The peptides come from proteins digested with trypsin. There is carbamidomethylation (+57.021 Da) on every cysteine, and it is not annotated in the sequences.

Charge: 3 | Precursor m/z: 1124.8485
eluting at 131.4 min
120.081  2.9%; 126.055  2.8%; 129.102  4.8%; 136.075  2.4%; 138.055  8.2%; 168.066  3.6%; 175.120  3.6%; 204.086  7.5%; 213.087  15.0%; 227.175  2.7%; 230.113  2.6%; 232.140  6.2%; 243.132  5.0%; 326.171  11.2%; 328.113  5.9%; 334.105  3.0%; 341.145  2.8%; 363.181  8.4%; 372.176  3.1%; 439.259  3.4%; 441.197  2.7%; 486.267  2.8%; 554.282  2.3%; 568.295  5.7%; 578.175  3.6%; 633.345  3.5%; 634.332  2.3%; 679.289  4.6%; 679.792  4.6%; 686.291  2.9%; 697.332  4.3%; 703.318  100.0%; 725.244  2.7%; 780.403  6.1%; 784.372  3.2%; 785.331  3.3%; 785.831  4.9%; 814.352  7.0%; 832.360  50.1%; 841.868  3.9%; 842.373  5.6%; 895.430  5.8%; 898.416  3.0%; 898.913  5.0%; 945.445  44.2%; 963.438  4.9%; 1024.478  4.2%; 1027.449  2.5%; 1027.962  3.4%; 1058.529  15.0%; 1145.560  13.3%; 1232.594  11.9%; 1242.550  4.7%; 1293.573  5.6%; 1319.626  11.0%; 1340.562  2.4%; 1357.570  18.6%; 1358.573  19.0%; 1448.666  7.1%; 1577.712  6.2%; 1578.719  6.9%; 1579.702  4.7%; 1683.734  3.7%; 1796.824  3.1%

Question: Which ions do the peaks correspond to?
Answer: 175.120 y1 +R | 232.140 y2 +G | 363.181 y3 +M | 703.318 y6 +PNE | 832.360 y7 +E | 945.445 y8 +L | 1058.529 y9 +L | 1145.560 y10 +S | 1232.594 y11 +S | 1319.626 y12 +S | 1448.666 y13 +E | 1577.712 y14 +E | 486.267 b4 | 780.403 b6 +FF | 895.430 b7 +D | 1024.478 b8 +E | 1242.550 b10 +M(+15.99)A | 1357.570 b11 +D | 679.289 b11++ | 785.331 b13++ +PD | 841.868 b14++ +L | 898.416 b15++ +L | 1027.449 b17++ +EE | 686.291 y6-NH3 | 814.352 y7-H2O | 1293.573 b11-CH4SO | 213.087 internal-DP | 227.175 internal-LL | 230.113 internal-TQ | 243.132 internal-LE | 326.171 internal-PDL | 328.113 internal-DPD | 334.105 internal-M(+15.99)AD | 341.145 internal-EPN | 372.176 internal-LEE | 441.197 internal-DPDL | 568.295 internal-PDLLE | 120.081 imm(F) | 679.792 b11++ isotope | 785.831 b13++ isotope | 842.373 b14++ isotope | 898.913 b15++ isotope | 1358.573 b11 isotope | 1578.719 y14 isotope

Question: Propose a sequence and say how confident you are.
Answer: KTQQFFDEM(+15.99)ADPDLLEESSSLLEPNEMGR
Conf.: confident, 99%

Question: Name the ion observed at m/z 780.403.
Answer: m/z 780.403: b6, the first 6 residues (KTQQFF), charge 1+.